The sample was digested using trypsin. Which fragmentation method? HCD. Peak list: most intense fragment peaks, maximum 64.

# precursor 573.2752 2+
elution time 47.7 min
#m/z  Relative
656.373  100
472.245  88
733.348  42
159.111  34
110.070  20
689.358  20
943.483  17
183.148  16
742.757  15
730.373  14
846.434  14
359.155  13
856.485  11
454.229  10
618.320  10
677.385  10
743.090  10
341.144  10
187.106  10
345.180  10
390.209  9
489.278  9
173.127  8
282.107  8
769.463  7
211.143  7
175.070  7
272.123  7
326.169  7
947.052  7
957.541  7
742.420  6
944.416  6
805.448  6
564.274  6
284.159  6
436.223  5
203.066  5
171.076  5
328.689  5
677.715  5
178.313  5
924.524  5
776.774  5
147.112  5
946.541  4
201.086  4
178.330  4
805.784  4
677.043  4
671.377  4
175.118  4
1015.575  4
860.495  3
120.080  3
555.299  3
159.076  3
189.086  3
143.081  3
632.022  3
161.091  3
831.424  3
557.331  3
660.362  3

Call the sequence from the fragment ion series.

The neutral mass is 1144.536 Da for the 2+ precursor at m/z 573.2752.

y series from the C-terminal end, starting value H2O + H+ (19.018):
y1 175.118: +156.100 = R
y3 390.209: +215.091 = a gap that fits N + T, or Q + S (order open)
y4 489.278: +99.069 = V
y5 618.320: +129.042 = E
y6 733.348: +115.028 = D
y7 846.434: +113.086 = L/I
y8 943.483: +97.049 = P
From: last y ion; to: whole peptide (MH+); difference: 202.06 = a gap that fits A + M, or D + S (order open)

These singly charged ions give only part of the sequence: [202.06 Da]PLDEV[215.091 Da]R. Read L as L or I.

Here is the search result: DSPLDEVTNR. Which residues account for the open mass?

202.06 = DS (calculated 202.059)
215.091 = TN (calculated 215.091)
Its calculated mass is 1144.536 Da, and the precursor gives 1144.536.

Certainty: firm
Fragment matches: 175.12 y1; 390.21 y3; 489.28 y4; 618.32 y5; 733.35 y6; 846.43 y7; 943.48 y8; 472.25 y8^2; 203.07 b2; 282.11 b3-H2O; 175.07 a2; 272.12 a3; 564.27 p-H2O^2; 326.17 int. PLD